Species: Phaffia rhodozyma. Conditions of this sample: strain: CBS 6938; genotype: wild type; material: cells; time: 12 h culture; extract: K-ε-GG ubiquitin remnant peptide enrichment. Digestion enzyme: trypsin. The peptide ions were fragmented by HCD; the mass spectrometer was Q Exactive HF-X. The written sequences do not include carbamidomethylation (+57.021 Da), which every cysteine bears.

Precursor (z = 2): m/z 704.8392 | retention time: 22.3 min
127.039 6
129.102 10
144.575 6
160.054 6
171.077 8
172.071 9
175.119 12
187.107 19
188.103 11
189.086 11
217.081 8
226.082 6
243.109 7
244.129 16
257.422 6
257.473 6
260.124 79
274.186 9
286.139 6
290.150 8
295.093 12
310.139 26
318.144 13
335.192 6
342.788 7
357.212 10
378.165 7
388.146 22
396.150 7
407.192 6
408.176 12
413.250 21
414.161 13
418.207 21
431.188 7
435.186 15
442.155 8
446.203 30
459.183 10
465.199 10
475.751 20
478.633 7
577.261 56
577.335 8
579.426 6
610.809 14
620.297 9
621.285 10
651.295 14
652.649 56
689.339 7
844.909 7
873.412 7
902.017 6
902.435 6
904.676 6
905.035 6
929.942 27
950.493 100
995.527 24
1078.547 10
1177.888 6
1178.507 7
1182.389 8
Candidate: DTNGAPFEK(gg)STK (highly likely, 95%); alternatively DTNGAPFEKSTK(gg) (less likely, 5%)
Positional isomers that this scan does not fully resolve.
Elemental formula: C59H93N17O23; Calculated mass: 1407.6630 Da; Mass error: +0.6 ppm; Explained intensity: 25%; Source protein: Uncharacterized protein (A0A0F7STJ9); Residues: 67-78; Measured neutral mass: 1407.664 Da; Stretches of unproven order: D1-T2, P6-E8, S10-K12
Marked peaks for the first candidate:
127.039 6 ?
129.102 10 y1-H2O
144.575 6 ?
160.054 6 ?
171.077 8 ?
172.071 9 ?
175.119 12 ?
187.107 19 ?
188.103 11 ?
189.086 11 a2
217.081 8 b2
226.082 6 ?
243.109 7 int(NGA)
244.129 16 ?
257.422 6 ?
257.473 6 ?
260.124 79 ?
274.186 9 ?
286.139 6 ?
290.150 8 ?
295.093 12 ?
310.139 26 ?
318.144 13 ?
335.192 6 y3
342.788 7 ?
357.212 10 ?
378.165 7 ?
388.146 22 b4
396.150 7 ?
407.192 6 ?
408.176 12 ?
413.250 21 ?
414.161 13 ?
418.207 21 ?
431.188 7 a5
435.186 15 ?
442.155 8 b5-NH3
446.203 30 ?
459.183 10 b5
465.199 10 ?
475.751 20 y7(2+)
478.633 7 ?
577.261 56 ?
577.335 8 y4
579.426 6 ?
610.809 14 ?
620.297 9 ?
621.285 10 ?
651.295 14 ?
652.649 56 ?
689.339 7 y5-NH3
844.909 7 ?
873.412 7 ?
902.017 6 ?
902.435 6 ?
904.676 6 ?
905.035 6 ?
929.942 27 ?
950.493 100 y7
995.527 24 ?
1078.547 10 y9
1177.888 6 ?
1178.507 7 ?
1182.389 8 ?